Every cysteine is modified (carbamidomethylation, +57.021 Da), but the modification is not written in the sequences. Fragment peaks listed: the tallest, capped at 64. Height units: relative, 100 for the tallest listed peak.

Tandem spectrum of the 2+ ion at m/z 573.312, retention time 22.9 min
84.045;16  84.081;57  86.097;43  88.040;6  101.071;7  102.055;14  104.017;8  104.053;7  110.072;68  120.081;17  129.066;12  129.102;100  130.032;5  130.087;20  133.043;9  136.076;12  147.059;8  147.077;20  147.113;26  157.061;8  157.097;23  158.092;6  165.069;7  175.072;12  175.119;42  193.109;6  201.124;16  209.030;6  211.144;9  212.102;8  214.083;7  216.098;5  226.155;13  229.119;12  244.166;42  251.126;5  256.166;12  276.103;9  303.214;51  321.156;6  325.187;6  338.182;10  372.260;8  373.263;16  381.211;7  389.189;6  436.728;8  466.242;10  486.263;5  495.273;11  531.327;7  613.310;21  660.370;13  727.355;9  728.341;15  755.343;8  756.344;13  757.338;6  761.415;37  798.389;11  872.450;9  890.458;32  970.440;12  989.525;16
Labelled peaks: immonium E-H2O (84.05), immonium K-NH3 (84.08), immonium L/I (86.10), immonium D (88.04), immonium E (102.06), a2 (129.10), b2 (157.10), y1-NH3 (158.09), y1 (175.12), b3 (256.17), y2 (303.21), y6^2+ (381.21), y7-H2O^2+ (436.73), y4 (531.33), y5 (660.37), y6 (761.42), y7-H2O (872.45), y7 (890.46), y8 (989.53)
Matches:
1) GVVETELDKR, very high
Elemental formula: C48H84N14O18 | Monoisotopic mass: 1144.6088 Da | Explained intensity: 47% | Bond coverage: 7 of 9

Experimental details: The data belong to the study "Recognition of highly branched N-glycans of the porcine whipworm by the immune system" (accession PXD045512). The material is from Trichuris suis. The sample was digested using trypsin. What were the spectra measured on? Q Exactive.